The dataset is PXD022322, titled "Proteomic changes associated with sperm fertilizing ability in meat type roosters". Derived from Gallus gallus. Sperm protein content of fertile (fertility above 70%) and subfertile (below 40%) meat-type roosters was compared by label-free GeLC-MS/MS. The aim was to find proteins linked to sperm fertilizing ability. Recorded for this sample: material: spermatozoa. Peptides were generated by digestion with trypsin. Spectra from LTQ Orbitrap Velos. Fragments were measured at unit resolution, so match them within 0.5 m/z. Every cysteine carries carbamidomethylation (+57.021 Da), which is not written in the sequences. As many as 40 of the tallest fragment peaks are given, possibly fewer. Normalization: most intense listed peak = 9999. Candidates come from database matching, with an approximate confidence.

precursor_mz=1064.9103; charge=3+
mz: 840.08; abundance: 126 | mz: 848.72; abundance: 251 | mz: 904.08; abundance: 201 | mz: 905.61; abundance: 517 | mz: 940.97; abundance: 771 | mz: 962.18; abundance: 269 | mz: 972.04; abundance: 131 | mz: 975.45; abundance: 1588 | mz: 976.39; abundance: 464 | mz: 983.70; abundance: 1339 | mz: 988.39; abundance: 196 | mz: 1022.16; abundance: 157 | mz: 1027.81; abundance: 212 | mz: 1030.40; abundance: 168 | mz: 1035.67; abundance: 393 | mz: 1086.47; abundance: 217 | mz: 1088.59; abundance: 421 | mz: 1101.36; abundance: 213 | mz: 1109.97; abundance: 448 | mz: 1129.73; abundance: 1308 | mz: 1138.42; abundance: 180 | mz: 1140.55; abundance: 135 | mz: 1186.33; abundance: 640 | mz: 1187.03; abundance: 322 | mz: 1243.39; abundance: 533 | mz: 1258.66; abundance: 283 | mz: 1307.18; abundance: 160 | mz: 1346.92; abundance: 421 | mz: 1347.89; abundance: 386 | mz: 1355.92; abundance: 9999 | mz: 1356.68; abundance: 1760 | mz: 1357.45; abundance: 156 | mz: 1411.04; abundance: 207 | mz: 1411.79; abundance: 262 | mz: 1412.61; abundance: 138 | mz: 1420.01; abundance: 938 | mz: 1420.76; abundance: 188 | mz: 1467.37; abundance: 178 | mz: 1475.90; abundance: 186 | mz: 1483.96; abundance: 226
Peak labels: 1355.92 (y24^2+), 975.45 (y8), 983.70 (y26-H2O^3+), 1129.73 (y20^2+), 1420.01 (y25^2+), 1186.33 (y21^2+), 1243.39 (y22^2+), 905.61 (y16^2+), 976.39 (y8 M+1), 1109.97 (b20^2+), 1088.59 (y9), 1035.67 (y18^2+), 1258.66 (y11), 962.18 (y17^2+), 848.72 (y15^2+), 1483.96 (y26^2+)
Peptide: LLQQPQNLSTFINRPALGILPPENFSER [99%]
Cleavages seen: 13 of 27
From protein: 4-aminobutyrate aminotransferase, mitochondrial (ABAT, E1C8M8)
Residues: 115-142
Organism: Gallus gallus
Order not fixed by the main ion series: P5-Q6, S9-T10, R14-L17, G18-I19, P21-R28